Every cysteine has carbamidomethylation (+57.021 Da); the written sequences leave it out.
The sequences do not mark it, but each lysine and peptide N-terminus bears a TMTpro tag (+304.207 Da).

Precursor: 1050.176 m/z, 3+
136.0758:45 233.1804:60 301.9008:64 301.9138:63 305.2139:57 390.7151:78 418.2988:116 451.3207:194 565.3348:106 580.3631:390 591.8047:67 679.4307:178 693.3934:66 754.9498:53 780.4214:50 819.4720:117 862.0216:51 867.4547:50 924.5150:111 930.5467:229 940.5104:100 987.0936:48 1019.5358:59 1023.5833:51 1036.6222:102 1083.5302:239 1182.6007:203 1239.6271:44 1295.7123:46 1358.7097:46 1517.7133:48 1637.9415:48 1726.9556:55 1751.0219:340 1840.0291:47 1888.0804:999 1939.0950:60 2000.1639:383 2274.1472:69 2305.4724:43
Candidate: IM(ox)QSSSEVGYDAM(ox)AGDFVNMVEK [likely, 80%] / IM(ox)QSSSEVGYDAMAGDFVNM(ox)VEK [long shot, 15%]
Precursor neutral mass: 3147.506 Da
Fragment assignments, assuming the first: {"451.32": "y1", "580.36": "y2", "679.43": "y3", "924.52": "y5", "1023.58": "y6", "418.30": "b1", "565.33": "b2", "693.39": "b3", "780.42": "b4", "867.45": "b5", "1083.53": "b7", "1182.60": "b8", "1239.63": "b9", "1517.71": "b11", "1019.54": "b7-CH4SO", "136.08": "imm(Y)", "305.21": "whole tag"}

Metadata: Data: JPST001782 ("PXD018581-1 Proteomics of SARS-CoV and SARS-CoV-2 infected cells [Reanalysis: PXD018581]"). Sample details: organism: Homo sapiens; strain: H1299; material: cells. The digesting enzyme was trypsin. The data come from Q Exactive HF-X.